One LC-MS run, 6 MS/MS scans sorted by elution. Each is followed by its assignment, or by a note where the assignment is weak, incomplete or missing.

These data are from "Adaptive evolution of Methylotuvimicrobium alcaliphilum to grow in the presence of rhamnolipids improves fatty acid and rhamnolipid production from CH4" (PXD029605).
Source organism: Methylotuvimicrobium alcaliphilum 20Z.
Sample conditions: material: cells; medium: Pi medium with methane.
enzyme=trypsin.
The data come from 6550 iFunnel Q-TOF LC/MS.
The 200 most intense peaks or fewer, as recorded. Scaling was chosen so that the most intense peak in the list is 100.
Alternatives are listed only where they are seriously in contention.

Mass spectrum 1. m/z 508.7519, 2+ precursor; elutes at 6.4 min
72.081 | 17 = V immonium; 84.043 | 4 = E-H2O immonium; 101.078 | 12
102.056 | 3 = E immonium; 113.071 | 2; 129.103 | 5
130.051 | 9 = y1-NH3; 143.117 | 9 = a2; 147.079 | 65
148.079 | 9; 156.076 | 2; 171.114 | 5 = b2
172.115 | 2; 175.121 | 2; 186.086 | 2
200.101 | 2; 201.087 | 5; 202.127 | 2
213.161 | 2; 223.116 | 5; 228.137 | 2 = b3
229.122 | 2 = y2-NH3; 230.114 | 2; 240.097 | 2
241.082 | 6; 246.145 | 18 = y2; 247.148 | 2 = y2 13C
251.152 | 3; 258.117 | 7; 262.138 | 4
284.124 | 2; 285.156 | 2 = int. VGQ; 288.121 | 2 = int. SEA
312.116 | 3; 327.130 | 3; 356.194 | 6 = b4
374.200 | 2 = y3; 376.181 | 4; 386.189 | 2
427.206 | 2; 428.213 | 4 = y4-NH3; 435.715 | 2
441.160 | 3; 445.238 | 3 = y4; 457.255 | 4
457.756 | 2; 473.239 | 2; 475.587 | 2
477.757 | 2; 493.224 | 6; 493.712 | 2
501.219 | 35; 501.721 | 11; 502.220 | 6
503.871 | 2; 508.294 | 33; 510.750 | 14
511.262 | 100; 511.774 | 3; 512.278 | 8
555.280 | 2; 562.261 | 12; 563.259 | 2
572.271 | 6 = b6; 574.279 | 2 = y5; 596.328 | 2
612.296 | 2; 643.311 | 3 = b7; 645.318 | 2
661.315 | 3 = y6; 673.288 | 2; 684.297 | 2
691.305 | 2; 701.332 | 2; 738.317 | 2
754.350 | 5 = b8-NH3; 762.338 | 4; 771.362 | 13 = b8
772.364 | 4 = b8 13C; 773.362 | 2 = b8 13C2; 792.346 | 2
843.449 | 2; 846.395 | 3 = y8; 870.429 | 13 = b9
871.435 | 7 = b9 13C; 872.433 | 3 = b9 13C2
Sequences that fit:
1. AVGQSEAQVQ [almost certain, 99%]
Calculated mass: 1015.4934 Da
Bond coverage: 8 of 9
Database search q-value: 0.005

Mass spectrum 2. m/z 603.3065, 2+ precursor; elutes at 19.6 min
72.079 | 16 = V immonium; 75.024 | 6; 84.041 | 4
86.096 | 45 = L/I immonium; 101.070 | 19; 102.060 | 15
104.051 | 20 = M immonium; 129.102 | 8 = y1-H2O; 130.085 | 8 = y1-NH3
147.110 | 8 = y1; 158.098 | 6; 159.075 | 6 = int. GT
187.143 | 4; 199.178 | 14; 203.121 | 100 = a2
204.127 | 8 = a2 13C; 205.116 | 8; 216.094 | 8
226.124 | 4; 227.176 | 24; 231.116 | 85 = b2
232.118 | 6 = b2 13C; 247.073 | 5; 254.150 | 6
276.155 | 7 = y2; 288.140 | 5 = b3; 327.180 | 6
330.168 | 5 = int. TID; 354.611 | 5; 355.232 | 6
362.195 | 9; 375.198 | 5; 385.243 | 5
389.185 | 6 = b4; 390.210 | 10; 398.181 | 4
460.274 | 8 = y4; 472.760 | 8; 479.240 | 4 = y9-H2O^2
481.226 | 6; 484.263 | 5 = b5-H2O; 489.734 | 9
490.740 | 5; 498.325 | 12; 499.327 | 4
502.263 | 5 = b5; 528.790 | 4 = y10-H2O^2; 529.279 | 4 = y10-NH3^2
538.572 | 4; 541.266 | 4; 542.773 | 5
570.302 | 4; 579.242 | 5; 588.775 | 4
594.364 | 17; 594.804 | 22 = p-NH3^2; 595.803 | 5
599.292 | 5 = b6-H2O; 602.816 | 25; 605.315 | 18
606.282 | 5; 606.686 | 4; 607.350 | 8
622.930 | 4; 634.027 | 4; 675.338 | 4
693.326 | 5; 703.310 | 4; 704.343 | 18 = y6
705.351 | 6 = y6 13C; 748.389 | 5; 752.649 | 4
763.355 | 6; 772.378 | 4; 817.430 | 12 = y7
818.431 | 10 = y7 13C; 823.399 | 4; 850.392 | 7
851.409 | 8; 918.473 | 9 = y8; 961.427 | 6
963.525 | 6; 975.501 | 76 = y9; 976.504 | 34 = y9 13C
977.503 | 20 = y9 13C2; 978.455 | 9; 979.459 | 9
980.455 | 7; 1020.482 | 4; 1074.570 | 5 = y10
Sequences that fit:
1. MVGTIDEALEK [almost certain, 99%]
Calculated mass: 1204.6009 Da
Bond coverage: 8 of 10
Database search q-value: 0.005

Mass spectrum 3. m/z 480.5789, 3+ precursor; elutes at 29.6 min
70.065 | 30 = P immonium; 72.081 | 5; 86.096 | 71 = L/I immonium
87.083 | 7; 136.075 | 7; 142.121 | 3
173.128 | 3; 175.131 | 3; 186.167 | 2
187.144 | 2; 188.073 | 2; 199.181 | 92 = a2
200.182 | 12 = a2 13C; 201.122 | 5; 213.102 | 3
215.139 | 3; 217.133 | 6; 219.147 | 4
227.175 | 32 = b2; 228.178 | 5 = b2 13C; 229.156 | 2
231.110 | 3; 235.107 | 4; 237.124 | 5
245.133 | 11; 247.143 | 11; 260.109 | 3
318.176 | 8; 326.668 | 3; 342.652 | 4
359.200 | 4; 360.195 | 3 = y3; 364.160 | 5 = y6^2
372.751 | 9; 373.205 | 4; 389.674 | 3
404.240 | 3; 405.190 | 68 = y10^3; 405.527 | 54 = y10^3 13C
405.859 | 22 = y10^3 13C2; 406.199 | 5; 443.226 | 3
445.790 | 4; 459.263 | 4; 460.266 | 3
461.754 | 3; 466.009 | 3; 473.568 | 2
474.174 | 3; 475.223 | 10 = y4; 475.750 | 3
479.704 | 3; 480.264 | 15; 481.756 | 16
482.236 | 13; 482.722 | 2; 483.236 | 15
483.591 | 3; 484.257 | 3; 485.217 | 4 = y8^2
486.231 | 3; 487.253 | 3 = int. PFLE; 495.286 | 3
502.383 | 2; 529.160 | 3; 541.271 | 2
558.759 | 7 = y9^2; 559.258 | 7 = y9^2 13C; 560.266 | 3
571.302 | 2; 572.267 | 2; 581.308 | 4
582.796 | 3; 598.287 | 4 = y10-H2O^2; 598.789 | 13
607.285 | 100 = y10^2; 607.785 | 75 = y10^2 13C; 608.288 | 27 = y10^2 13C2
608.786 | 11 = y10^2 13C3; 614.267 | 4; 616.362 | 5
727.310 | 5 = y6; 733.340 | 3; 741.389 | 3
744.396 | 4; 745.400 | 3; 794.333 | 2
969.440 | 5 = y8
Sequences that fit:
1. IIPFLEHDDANR [almost certain, 99%]
Calculated mass: 1438.7205 Da
Bond coverage: 6 of 11
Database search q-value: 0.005

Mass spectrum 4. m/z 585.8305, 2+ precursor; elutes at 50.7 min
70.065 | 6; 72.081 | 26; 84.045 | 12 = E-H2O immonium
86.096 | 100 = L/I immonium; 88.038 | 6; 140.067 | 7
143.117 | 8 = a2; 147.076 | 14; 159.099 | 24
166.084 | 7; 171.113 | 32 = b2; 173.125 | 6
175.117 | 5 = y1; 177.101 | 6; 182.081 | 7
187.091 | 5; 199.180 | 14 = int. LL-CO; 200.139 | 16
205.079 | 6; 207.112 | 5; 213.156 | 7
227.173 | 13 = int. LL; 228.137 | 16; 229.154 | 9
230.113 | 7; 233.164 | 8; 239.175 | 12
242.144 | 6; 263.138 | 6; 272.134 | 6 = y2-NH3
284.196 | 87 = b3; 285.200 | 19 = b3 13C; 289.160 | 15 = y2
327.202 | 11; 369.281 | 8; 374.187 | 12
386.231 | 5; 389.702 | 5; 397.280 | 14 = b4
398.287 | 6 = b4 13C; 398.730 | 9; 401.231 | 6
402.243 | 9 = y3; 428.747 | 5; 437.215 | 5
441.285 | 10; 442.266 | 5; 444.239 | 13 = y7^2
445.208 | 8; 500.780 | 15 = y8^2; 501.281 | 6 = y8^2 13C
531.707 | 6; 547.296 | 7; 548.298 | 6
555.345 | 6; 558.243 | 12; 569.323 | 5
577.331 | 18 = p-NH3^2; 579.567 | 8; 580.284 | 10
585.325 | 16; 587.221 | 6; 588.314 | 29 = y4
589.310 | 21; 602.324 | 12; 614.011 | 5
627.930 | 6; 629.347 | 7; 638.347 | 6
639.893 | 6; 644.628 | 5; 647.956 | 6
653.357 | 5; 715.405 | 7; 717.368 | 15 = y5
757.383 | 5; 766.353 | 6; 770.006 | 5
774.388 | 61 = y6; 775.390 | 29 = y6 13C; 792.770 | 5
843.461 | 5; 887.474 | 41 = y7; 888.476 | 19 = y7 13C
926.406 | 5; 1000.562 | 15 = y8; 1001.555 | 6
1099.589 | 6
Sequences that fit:
1. GLLLGEWINR [almost certain, 99%]
Calculated mass: 1169.6557 Da
Bond coverage: 8 of 9
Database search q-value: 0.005

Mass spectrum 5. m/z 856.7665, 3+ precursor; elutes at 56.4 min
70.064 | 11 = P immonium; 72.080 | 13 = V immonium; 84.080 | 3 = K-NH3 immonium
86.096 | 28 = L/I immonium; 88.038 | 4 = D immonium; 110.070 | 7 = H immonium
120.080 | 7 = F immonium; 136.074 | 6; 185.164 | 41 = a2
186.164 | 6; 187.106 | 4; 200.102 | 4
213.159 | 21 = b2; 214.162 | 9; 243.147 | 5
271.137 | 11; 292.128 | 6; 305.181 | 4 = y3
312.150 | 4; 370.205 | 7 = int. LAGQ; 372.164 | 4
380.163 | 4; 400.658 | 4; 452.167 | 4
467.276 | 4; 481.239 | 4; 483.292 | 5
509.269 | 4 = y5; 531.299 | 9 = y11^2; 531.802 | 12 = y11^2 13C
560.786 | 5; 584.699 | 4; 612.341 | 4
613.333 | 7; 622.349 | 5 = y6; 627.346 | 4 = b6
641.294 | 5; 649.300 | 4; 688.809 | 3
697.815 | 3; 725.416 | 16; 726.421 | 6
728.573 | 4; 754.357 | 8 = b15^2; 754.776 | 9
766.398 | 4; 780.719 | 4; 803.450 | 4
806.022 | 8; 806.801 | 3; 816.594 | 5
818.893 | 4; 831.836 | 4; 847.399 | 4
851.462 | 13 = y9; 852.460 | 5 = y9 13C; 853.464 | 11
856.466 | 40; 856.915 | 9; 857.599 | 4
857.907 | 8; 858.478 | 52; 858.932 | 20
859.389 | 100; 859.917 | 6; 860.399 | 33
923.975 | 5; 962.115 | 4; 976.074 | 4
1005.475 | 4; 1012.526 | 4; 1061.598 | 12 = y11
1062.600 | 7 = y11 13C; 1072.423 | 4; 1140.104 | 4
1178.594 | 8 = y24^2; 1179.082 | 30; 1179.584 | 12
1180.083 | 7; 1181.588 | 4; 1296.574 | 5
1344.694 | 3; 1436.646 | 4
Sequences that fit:
1. VIN(+0.98)GELDGAHMLAGQPLGATIGFGTK [about even, 55%]
2. none of these [about even, 45%]

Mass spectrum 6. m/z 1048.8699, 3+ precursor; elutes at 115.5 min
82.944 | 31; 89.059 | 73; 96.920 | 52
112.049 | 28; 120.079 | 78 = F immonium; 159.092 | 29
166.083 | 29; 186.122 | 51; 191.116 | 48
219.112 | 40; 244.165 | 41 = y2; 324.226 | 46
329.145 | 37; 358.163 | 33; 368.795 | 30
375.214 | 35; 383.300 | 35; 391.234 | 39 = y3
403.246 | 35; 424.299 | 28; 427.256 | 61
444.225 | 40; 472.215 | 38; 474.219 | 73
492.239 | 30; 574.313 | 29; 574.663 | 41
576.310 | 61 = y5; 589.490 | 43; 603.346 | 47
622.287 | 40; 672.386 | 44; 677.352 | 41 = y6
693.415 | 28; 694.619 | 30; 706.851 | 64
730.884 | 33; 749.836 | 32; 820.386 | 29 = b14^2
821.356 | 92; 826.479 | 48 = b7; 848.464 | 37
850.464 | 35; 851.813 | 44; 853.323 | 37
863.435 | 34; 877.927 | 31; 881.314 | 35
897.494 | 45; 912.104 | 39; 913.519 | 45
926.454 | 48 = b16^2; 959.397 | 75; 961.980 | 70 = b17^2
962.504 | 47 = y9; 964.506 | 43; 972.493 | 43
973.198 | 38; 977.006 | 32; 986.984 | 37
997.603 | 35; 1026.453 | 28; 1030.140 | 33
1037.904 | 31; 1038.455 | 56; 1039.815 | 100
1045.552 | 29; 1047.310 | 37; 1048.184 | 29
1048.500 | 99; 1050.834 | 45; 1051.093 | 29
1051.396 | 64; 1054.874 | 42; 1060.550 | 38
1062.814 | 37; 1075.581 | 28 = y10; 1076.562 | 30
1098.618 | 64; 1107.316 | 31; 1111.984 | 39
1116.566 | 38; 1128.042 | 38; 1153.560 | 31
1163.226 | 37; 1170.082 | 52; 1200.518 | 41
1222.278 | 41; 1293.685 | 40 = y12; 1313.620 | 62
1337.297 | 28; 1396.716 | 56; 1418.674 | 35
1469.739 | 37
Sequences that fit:
1. LQLDKDLPDEDIEDIVAFLN(+0.98)GLTGQFPK [more likely than not, 65%]
2. none of these [less likely, 35%]